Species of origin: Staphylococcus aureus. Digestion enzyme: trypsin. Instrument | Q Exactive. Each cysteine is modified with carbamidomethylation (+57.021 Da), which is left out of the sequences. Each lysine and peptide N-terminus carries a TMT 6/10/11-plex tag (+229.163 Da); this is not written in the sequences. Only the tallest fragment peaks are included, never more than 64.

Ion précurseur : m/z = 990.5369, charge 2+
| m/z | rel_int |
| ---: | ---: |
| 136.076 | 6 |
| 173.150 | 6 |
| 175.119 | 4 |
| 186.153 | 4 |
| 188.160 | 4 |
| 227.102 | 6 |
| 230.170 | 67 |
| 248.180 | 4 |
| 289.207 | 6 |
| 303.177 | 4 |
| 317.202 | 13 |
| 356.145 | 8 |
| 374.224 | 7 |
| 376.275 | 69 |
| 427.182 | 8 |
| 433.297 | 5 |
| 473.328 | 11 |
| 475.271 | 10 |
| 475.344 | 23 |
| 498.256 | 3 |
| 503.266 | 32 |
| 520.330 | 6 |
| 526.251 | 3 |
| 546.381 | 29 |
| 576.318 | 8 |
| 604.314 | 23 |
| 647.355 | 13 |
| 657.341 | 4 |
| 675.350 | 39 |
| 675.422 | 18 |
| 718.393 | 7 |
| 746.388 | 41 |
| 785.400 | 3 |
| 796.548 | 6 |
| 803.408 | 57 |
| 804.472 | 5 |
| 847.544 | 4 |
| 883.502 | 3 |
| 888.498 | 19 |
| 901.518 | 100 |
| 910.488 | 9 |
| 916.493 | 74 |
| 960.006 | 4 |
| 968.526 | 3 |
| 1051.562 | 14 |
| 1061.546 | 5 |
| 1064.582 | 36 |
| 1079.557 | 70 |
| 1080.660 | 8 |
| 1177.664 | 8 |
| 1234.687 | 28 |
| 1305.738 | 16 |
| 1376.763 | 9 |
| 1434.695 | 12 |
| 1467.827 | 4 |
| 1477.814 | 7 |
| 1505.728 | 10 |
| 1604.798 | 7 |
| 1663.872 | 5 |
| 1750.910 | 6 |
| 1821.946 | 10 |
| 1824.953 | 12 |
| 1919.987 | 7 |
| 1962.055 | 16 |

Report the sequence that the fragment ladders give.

Converting the precursor at m/z 990.5369 (2+) to neutral mass gives 1979.059 Da.

y fragments, read from the C-terminus, starting with one water and one proton (19.018):
y1 376.275: +357.257 = K(+229.16)
y2 475.344: +99.069 = V
y3 546.381: +71.037 = A
y4 675.422: +129.041 = E
y5 804.472: +129.050 = E
y6 901.518: +97.046 = P
y7 1064.582: +163.064 = Y
y8 1177.664: +113.082 = L/I
y9 1234.687: +57.023 = G
y11 1376.763: +142.076 = a gap consistent with A + A
y12 1477.814: +101.051 = T
y14 1663.872: +186.058 = perhaps A + D, or E + G (order unknown)
MH+ minus the last y ion: 316.19 = S with the terminal +229.16

b series, reading in from the N-terminus, initial value a proton (1.007):
b1 317.202: +316.195 = S with the terminal +229.16
b2 374.224: +57.022 = G
b3 503.266: +129.042 = E
b4 604.314: +101.048 = T
b5 675.350: +71.036 = A
b6 746.388: +71.038 = A
b7 803.408: +57.020 = G
b8 916.493: +113.085 = L/I
b9 1079.557: +163.064 = Y
b(n) 1434.695: +355.138 = an unresolved gap
b(n) 1505.728: +71.033 = A
b(n) 1604.798: +99.070 = V
Between the last b ion and the whole peptide (MH+ - H2O): 357.26 = K(+229.16)

The spectrum is assigned to SGETAAGLYPEEAVK, calculated mass 1979.062 Da. Caveat: nothing in these steps tells L from I.

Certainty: near certain
What each peak is: y(6) at 901.52; b(8) at 916.49; b(9) at 1079.56; y(1) at 376.28; intact tag at 230.17; b(7) at 803.41; b(6) at 746.39; b(5) at 675.35; y(7) at 1064.58; b(3) at 503.27; y(3) at 546.38; y(9) at 1234.69; y(2) at 475.34; b(4) at 604.31; a(8) at 888.50; y(4) at 675.42; a(9) at 1051.56; b(1) at 317.20; a(5) at 647.36; b(12) at 1434.70; a(3) at 475.27; b(13) at 1505.73; y(11) at 1376.76; PEEA internal at 427.18; y(8) at 1177.66; a(4) at 576.32; PEE internal at 356.15; a(6) at 718.39; b(14) at 1604.80; y(12) at 1477.81; b(2) at 374.22; a(1) at 289.21; immonium Y at 136.08; PE internal at 227.10; y(14) at 1663.87; b(9)-H2O at 1061.55; y(5) at 804.47; b(5)-H2O at 657.34; b(7)-H2O at 785.40; y(6)-H2O at 883.50; PEEAV internal at 526.25